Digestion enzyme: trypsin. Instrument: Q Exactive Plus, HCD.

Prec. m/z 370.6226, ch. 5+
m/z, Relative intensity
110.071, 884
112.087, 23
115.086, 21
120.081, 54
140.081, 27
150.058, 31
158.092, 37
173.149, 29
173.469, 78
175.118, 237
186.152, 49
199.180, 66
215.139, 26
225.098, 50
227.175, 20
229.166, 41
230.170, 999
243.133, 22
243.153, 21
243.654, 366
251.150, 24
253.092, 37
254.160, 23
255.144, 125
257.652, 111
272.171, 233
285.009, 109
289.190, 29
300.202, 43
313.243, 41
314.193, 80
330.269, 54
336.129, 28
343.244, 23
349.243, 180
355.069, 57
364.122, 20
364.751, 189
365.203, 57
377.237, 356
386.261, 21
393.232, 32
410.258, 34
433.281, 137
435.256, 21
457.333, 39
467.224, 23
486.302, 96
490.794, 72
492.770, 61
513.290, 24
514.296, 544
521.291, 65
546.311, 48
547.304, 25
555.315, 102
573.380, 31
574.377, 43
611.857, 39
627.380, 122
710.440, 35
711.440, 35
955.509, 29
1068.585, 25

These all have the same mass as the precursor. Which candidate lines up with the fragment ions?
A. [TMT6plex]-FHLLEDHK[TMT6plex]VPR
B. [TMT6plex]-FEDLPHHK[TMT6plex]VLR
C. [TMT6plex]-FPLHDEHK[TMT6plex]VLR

(A)

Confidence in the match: 0.99
Fragment assignments: 110.071 [Imm-H] | 112.087 [Imm-R-NH3] | 120.081 [Imm-F] | 158.092 [y1-NH3] | 175.118 [y1] | 199.180 [int. LL-CO] | 215.139 [int. LE-CO] | 225.098 [int. DH-CO] | 227.175 [int. LL] | 230.170 [tag ion] | 243.133 [int. LE] | 251.150 [int. HL] | 253.092 [int. DH] | 254.160 [y2-H2O] | 255.144 [y2-NH3] | 257.652 [b2^2+] | 272.171 [y2] | 289.190 [y5^3+] | 314.193 [b3^2+] | 349.243 [a1] | 364.751 [y4^2+] | 377.237 [b1] | 433.281 [y5^2+] | 435.256 [b5^2+] | 457.333 [int. K[TMT6plex]V] | 486.302 [a2] | 490.794 [y6^2+] | 492.770 [b6^2+] | 514.296 [b2] | 546.311 [y7-H2O^2+] | 555.315 [y7^2+] | 611.857 [y8^2+] | 627.380 [b3]